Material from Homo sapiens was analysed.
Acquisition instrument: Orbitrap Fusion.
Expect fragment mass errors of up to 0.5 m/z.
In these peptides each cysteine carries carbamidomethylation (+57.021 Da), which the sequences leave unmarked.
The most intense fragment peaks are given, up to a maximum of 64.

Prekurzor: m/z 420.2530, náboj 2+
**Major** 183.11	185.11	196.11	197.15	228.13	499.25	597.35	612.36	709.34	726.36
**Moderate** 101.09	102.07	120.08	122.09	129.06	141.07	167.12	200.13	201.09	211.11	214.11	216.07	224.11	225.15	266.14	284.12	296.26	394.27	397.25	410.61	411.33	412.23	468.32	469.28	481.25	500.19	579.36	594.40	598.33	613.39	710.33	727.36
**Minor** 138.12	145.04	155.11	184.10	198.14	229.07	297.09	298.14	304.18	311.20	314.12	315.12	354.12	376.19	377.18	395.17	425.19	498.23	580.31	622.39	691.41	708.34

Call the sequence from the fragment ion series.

Charge 2+ and m/z 420.2530 put the neutral mass of the precursor at 838.491 Da.

For the y series, read from the C-terminus and start from water plus a proton (19.018):
y? 185.11: +166.09 = unidentified residues
y? 284.12: +99.01 = V
y? 412.23: +128.11 = K/Q
y? 499.25: +87.02 = S
y? 612.36: +113.11 = L/I
y? 726.36: +114.00 = N
From the last y ion up to MH+: 113.14 = L/I

So far the sequence reads LNLS(K/Q)V<gap 166.09>, with masses in place of the unread parts. Mass does not tell L from I, so L stands for either.

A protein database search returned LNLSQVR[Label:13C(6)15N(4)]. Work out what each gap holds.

Gap 166.09 -> R[Label:13C(6)15N(4)] (166.109)
The whole peptide comes to 838.490 Da, against 838.491 measured.

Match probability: 99%
Explained peaks: {"185.11": "y1", "284.12": "y2", "412.23": "y3", "499.25": "y4", "612.36": "y5", "726.36": "y6", "228.13": "b2", "167.12": "y1-H2O", "266.14": "y2-H2O", "394.27": "y3-H2O", "481.25": "y4-H2O", "708.34": "y6-H2O", "211.11": "b2-NH3", "200.13": "a2", "411.33": "prec-H2O++", "500.19": "y4 iso1", "613.39": "y5 iso1", "727.36": "y6 iso1"}